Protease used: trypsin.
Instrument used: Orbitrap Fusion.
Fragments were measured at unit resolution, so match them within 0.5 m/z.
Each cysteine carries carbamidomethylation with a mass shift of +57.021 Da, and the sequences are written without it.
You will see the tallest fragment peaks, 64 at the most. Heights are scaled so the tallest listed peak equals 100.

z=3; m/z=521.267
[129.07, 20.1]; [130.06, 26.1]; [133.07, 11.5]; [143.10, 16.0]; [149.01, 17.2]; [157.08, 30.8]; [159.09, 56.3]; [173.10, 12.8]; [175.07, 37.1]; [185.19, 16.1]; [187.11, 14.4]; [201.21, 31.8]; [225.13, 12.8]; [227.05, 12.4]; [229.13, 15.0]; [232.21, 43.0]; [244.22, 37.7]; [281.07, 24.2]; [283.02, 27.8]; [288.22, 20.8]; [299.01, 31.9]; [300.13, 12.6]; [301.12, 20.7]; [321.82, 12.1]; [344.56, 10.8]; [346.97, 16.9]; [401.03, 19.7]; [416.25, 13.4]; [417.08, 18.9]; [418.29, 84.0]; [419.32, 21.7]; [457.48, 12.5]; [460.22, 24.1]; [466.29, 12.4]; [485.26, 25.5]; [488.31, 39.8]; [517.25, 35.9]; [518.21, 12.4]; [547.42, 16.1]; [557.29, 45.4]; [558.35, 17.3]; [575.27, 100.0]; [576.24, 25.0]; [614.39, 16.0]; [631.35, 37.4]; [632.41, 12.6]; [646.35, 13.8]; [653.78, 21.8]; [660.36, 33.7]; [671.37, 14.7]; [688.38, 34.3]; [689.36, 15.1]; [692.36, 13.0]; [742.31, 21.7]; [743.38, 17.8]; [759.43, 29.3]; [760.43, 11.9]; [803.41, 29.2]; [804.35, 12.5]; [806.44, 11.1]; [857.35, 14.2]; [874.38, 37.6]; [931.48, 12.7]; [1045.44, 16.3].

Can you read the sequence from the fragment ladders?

The 3+ precursor at m/z 521.267 corresponds to a neutral mass of 1560.779 Da.

Stepping through the y ions from the C-terminus, beginning from water plus a proton (19.018):
y1 175.07: +156.05 = R
y2 232.21: +57.14 = G
y3 418.29: +186.08 = W
y4 517.25: +98.96 = V
y5 631.35: +114.10 = N
y6 759.43: +128.08 = K/Q
y7 874.38: +114.95 = D
End of the y ladder to MH+: 687.41 = an unresolved gap

b fragments, read from the N-terminus, starting with one proton (1.007):
b2 244.22: +243.21 = a gap that fits D + K/Q, or E + N, or G + W, or R + S (order open)
b4 488.31: +244.09 = a gap that fits D + E, or F + P, or L/I + M, or M(+15.99) + P (order open)
b5 575.27: +86.96 = S
b6 688.38: +113.11 = L/I
b7 803.41: +115.03 = D
b8 931.48: +128.07 = K/Q
b9 1045.44: +113.96 = N

Sequence with mass gaps: [243.21][244.09]SLD(K/Q)NVWGR. Each L may be isoleucine.

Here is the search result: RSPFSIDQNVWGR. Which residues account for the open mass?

RS accounts for the 243.21 gap (calc. 243.133).
PF accounts for the 244.09 gap (calc. 244.121).
The peptide's calculated mass is 1560.780 Da.

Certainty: 0.99
Labelled peaks: 575.27: b(5) | 418.29: y(3) | 159.09: immonium W | 557.29: b(5)-H2O | 232.21: y(2) | 488.31: b(4) | 244.22: b(2) | 874.38: y(7) | 631.35: y(5) | 175.07: y(1) | 517.25: y(4) | 688.38: b(6) | 157.08: y(1)-H2O | 759.43: y(6) | 803.41: b(7) | 576.24: b(5) M+1 | 419.32: y(3) M+1 | 288.22: b(5)++ | 129.07: a(1) | 558.35: b(5)-H2O M+1 | 1045.44: b(9) | 689.36: b(6) M+1 | 857.35: y(7)-NH3 | 931.48: b(8) | 632.41: y(5) M+1 | 804.35: b(7) M+1 | 466.29: b(8)++ | 518.21: y(4) M+1 | 760.43: y(6) M+1